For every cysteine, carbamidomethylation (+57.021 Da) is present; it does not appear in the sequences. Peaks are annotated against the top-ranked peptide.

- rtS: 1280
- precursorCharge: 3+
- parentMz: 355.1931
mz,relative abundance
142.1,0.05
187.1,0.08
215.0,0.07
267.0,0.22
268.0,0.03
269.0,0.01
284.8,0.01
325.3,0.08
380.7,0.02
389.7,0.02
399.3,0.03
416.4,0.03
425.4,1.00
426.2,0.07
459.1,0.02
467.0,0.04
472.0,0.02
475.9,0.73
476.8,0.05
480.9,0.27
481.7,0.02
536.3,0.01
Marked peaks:
425.4 y7 2+
475.9 y8 2+
187.1 a2
325.3 y5 2+
215.0 b2
467.0 y8-H2O 2+
416.4 y7-H2O 2+
399.3 y3
389.7 y6 2+
536.3 y4
ID: ITAEIHHSR [confident, 99%]
Modifications: none | Theoretical neutral mass: 1062.5570 Da | Bond coverage: 6 of 8 | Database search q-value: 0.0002 | Taxon: Trypanosoma cruzi | Residues the ladder does not order: H7-R9

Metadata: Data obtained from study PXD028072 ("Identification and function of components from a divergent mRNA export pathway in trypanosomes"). The sample under study is from Trypanosoma cruzi Dm28c. Recorded for this sample: strain: Dm28c; genotype: wild type. For digestion, trypsin was used. Measurements were performed with LTQ Orbitrap XL ETD as the instrument. Expect fragment mass errors of up to 0.5 m/z.